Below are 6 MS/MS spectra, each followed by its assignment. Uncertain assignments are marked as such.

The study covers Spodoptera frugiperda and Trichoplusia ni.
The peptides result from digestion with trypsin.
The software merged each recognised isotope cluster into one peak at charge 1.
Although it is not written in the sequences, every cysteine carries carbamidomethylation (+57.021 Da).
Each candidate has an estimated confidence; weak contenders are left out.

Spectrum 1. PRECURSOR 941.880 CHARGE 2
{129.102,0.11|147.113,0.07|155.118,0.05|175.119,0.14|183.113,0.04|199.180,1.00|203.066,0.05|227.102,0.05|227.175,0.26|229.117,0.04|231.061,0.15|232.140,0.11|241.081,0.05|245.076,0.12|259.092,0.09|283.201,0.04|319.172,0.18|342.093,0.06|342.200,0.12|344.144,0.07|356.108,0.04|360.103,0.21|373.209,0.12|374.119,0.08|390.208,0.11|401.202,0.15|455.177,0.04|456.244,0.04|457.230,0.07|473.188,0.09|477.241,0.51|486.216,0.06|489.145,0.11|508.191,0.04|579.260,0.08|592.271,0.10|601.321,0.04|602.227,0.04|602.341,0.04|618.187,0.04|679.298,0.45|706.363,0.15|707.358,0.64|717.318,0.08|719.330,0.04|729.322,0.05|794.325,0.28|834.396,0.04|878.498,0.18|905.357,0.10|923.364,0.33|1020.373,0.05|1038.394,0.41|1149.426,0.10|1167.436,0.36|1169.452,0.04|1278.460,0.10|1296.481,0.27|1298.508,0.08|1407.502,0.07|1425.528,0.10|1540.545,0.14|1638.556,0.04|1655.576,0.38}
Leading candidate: LIDDEEEDEDSDSASGR isolated at M+1 [almost certain, 99%]
Bonds covered: 15 of 16; Order taken from the database: none
Assignments: 175.119: y1+ +R, 232.140: y2+ +G, 319.172: y3+ +S, 390.208: y4+ +A, 477.241: y5+ +S, 592.271: y6+ +D, 679.298: y7+ +S, 794.325: y8+ +D, 923.364: y9+ +E, 1038.394: y10+ +D, 1167.436: y11+ +E, 1296.481: y12+ +E, 1425.528: y13+ +E, 1540.545: y14+ +D, 1655.576: y15+ +D, 227.175: b2+ +LI, 342.200: b3+ +D, 457.230: b4+ +D, 905.357: y9-H2O+, 1149.426: y11-H2O+, 1278.460: y12-H2O+, 1407.502: y13-H2O+, 1638.556: y15-NH3+, 199.180: a2+, 203.066: int(DS), 229.117: int(ID), 231.061: int(DD), 241.081: int(EE-H2O), 245.076: int(DE), 259.092: int(EE), 342.093: int(DDE-H2O), 344.144: int(IDD), 356.108: int(DEE-H2O), 360.103: int(DDE), 374.119: int(DEE), 473.188: int(IDDE), 489.145: int(DDEE)

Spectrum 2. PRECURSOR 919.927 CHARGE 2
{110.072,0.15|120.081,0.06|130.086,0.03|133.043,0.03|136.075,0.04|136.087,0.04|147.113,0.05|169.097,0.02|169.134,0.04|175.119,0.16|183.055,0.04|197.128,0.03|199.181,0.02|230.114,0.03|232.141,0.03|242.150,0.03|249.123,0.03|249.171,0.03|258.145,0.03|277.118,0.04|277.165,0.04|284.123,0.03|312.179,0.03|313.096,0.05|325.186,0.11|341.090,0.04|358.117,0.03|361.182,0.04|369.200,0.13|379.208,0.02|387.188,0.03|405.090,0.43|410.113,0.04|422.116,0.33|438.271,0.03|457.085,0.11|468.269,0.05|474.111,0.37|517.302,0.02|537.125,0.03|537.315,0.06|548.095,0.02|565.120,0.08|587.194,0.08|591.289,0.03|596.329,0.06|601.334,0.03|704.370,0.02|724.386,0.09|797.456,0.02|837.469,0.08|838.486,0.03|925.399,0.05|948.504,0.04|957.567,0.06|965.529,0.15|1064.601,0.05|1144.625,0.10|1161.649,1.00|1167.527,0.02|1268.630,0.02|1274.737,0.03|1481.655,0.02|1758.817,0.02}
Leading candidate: CN(-nh3)M(ox)CLPVQLQQVGHR [more likely than not, 75%] / another sequence or form [less likely, 25%]
Assignments: 175.119: y1+ +R, 312.179: y2+ +H, 369.200: y3+ +G, 468.269: y4+ +V, 596.329: y5+ +Q, 724.386: y6+ +Q, 837.469: y7+ +L, 965.529: y8+ +Q, 1064.601: y9+ +V, 1161.649: y10+ +P, 1274.737: y11+ +L, 405.090: b3+ +CN(-nh3)M(ox), 565.120: b4+ +C, 948.504: y8-NH3+, 1144.625: y10-NH3+, 341.090: b3-CH4SO+, 548.095: b4-NH3+, 133.043: a1+, 537.125: a4+, 169.134: int(PV-CO), 197.128: int(PV), 242.150: int(QL), 325.186: int(PVQ), 438.271: int(LPVQ), 110.072: H immonium

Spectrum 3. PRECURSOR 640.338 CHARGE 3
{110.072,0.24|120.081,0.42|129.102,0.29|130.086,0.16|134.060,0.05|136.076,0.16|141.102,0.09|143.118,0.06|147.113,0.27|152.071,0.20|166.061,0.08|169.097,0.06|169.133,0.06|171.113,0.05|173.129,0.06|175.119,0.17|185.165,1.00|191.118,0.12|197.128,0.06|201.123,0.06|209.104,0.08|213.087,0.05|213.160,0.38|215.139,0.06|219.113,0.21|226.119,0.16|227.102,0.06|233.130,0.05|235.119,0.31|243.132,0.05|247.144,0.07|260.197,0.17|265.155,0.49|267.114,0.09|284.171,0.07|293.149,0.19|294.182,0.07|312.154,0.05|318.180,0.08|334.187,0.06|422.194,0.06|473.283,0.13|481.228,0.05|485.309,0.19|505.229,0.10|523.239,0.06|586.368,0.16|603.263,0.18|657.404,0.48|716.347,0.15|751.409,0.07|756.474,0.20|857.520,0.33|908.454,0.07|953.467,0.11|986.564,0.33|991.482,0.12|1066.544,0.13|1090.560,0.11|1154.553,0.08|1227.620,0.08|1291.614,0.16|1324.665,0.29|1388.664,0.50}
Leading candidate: LVAFVPHVM(ox)SCAGSSVLK isolated at M+1 [highly likely, 85%] / another sequence or form [less likely, 15%]
Bonds covered: 7 of 17; Order taken from the database: L1-V2, A3-V5, V8-M9, S10-V16
Assignments: 147.113: y1+ +K, 260.197: y2+ +L, 908.454: y9+, 1154.553: y11+ +VM(ox), 1291.614: y12+ +H, 1388.664: y13+ +P, 213.160: b2+ +LV, 129.102: y1-H2O+, 130.086: y1-NH3+, 215.139: y4-NH3++, 991.482: y10-CH4SO+, 1090.560: y11-CH4SO+, 1227.620: y12-CH4SO+, 1324.665: y13-CH4SO+, 185.165: a2+, 318.180: int(VAF), 334.187: int(VPH), 110.072: H immonium, 120.081: F immonium

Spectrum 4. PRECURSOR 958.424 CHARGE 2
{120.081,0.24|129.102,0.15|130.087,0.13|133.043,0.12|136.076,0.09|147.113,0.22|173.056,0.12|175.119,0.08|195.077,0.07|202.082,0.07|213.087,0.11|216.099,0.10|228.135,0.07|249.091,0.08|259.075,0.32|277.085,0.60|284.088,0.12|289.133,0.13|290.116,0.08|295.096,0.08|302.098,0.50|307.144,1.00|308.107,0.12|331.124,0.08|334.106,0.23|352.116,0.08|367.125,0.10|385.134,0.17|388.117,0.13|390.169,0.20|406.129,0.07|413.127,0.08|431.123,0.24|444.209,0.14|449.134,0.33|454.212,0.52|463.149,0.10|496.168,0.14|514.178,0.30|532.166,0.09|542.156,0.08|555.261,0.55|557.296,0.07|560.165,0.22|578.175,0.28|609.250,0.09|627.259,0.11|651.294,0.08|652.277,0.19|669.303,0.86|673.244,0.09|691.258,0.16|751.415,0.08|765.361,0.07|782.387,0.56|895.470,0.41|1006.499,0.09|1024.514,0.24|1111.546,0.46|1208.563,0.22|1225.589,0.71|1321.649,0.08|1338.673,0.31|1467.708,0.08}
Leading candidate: N(deam)GEM(ox)ELNSELLNTFCK [almost certain, 99%]
Bonds covered: 14 of 15; Species: Spodoptera frugiperda; Order taken from the database: N1-G2
Assignments: 147.113: y1+ +K, 307.144: y2+ +C, 454.212: y3+ +F, 555.261: y4+ +T, 669.303: y5+ +N, 782.387: y6+ +L, 895.470: y7+ +L, 1024.514: y8+ +E, 1111.546: y9+ +S, 1225.589: y10+ +N, 1338.673: y11+ +L, 1467.708: y12+ +E, 173.056: b2+ +N(deam)G, 302.098: b3+ +E, 449.134: b4+ +M(ox), 578.175: b5+ +E, 691.258: b6+ +L, 129.102: y1-H2O+, 130.087: y1-NH3+, 289.133: y2-H2O+, 290.116: y2-NH3+, 651.294: y5-H2O+, 652.277: y5-NH3+, 765.361: y6-NH3+, 1006.499: y8-H2O+, 1208.563: y10-NH3+, 1321.649: y11-NH3+, 284.088: b3-H2O+, 385.134: b4-CH4SO+, 431.123: b4-H2O+, 514.178: b5-CH4SO+, 560.165: b5-H2O+, 627.259: b6-CH4SO+, 673.244: b6-H2O+, 202.082: int(NS), 216.099: int(NT), 228.135: int(LN), 249.091: int(EM(ox)-CO), 259.075: int(EM(ox)-H2O), 277.085: int(EM(ox)), 308.107: int(FC), 331.124: int(NSE), 334.106: int(GEM(ox)), 388.117: int(EM(ox)E-H2O), 390.169: int(M(ox)EL), 406.129: int(EM(ox)E), 444.209: int(ELNS), 463.149: int(GEM(ox)E), 120.081: F immonium, 133.043: C(cam) immonium

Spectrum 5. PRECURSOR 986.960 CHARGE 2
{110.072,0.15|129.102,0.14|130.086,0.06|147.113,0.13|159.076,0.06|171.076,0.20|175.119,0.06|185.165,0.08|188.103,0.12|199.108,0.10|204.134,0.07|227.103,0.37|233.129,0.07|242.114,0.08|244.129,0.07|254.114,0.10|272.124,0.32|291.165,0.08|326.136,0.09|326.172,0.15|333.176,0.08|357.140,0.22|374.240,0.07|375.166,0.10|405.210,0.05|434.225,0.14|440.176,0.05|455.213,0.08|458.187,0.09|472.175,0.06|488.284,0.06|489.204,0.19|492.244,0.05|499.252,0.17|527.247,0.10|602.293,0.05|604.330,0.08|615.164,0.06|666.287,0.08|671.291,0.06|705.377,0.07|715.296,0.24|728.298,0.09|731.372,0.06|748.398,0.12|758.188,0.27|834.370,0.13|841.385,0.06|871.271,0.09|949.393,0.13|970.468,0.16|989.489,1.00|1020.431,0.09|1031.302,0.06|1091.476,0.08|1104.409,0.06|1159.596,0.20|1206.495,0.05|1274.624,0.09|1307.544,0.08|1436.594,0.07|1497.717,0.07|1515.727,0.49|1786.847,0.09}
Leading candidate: GEP(ox)GTP(ox)GADGLP(ox)GNTGLTGEK [more likely than not, 70%] / another sequence or form [less likely, 30%]
Assignments: 147.113: y1+ +K, 333.176: y3+ +GE, 434.225: y4+ +T, 604.330: y6+ +GL, 705.377: y7+ +T, 989.489: y10+ +P(ox)GN, 1159.596: y12+ +GL, 1274.624: y13+ +D, 1515.727: y16+ +P(ox)GA, 1786.847: y19+ +P(ox)GT, 357.140: b4+, 458.187: b5+ +T, 129.102: y1-H2O+, 130.086: y1-NH3+, 1497.717: y16-H2O+, 440.176: b5-H2O+, 159.076: a2+, 272.124: a3+, 242.114: int(P(ox)GA), 527.247: int(P(ox)GADGL)

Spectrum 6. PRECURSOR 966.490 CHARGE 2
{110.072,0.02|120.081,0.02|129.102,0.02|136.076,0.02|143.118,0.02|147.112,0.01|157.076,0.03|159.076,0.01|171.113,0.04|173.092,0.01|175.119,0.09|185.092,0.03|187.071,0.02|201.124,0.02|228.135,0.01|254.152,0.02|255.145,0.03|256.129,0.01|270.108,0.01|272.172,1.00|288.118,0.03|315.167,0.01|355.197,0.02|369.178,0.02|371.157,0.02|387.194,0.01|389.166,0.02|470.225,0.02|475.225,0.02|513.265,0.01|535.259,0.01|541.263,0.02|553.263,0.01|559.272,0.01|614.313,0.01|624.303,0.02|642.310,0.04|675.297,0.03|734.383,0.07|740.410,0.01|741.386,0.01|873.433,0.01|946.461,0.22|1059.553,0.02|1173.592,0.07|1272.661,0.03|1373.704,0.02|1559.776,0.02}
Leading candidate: VATTGETVNIPDAYLDPR [almost certain, 99%]
Bonds covered: 11 of 17; Specificity: one end was not made by the enzyme; Order taken from the database: V1-A2, G5-E6, P11-D12, A13-L15
Assignments: 175.119: y1+ +R, 272.172: y2+ +P, 387.194: y3+ +D, 734.383: y6+ +AYL, 946.461: y8+ +PD, 1059.553: y9+ +I, 1173.592: y10+ +N, 1272.661: y11+ +V, 1373.704: y12+ +T, 1559.776: y14+ +GE, 171.113: b2+ +VA, 559.272: b6+, 873.433: b9+ +TVN, 255.145: y2-NH3+, 254.152: b3-H2O+, 355.197: b4-H2O+, 541.263: b6-H2O+, 642.310: b7-H2O+, 741.386: b8-H2O+, 143.118: a2+, 159.076: int(TG), 173.092: int(AT), 187.071: int(GE), 201.124: int(TV), 228.135: int(NI), 270.108: int(TGE-H2O), 288.118: int(TGE), 315.167: int(TVN), 389.166: int(TTGE), 675.297: int(PDAYLD), 136.076: Y immonium